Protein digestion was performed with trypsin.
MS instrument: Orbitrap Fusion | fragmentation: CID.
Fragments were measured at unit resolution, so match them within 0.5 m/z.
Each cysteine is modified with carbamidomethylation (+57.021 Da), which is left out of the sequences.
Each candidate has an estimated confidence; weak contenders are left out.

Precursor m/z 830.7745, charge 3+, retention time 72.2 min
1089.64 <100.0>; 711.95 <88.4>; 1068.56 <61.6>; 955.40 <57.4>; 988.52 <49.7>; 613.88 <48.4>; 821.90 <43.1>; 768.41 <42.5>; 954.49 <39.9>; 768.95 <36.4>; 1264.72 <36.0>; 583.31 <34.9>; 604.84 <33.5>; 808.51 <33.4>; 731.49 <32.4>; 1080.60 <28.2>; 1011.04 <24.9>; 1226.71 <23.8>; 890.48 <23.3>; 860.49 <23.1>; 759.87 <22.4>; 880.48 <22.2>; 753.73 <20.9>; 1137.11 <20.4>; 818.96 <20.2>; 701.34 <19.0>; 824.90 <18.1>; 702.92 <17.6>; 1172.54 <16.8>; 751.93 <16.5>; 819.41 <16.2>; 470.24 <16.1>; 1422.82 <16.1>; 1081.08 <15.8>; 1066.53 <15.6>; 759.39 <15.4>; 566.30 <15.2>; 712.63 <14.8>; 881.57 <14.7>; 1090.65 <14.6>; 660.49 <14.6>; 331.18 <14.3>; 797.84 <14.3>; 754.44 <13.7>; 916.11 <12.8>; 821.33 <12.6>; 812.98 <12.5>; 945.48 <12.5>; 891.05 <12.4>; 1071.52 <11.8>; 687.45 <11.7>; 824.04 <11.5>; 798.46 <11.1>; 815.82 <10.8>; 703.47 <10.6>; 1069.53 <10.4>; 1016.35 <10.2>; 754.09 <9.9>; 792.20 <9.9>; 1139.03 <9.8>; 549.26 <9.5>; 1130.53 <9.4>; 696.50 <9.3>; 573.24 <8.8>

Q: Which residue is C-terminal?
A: Lysine [K].

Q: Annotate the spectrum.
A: y3 (331.18) | y5 (573.24) | y6 (660.49) | y7 (731.49) | y8 (860.49) | y9 (988.52) | y10 (1089.64) | y11 (1226.71) | y11^2+ (613.88) | y13 (1422.82) | y13^2+ (711.95) | y14^2+ (768.41) | y16^2+ (890.48) | y17^2+ (954.49) | y18^2+ (1011.04) | y20^2+ (1139.03) | b4 (470.24) | b5 (583.31) | b8 (955.40) | b9 (1068.56) | b11 (1264.72) | b12^2+ (701.34) | b13^2+ (751.93) | b14^2+ (815.82) | b15^2+ (880.48) | b16^2+ (916.11) | b18^2+ (1016.35) | b19^2+ (1080.60) | b20^2+ (1137.11) | b21^2+ (1172.54) | y13-18^2+ (702.92) | b5-17 (566.30) | b7-18 (808.51) | b19-18^2+ or y10-18 (1071.52) | precursor-18^3+ (824.90) | b9 M+1 (1069.53) | y10 M+1 (1090.65)

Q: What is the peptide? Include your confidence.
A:
#1 VNQQIKDELPVHTQEASLELAK [secure]

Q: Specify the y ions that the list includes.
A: y3, y5, y6, y7, y8, y9, y10, y11, y13, y14, y16, y17, y18 and y20.

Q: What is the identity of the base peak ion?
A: That peak, m/z 1089.64, is y10: the last 10 residues (TQEASLELAK), charge 1+.

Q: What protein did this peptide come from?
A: Alanine--tRNA ligase (AB1Y20_018732, A0AB34JSZ8), residues 764 to 785.

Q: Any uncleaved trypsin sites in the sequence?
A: missed=1; after K6.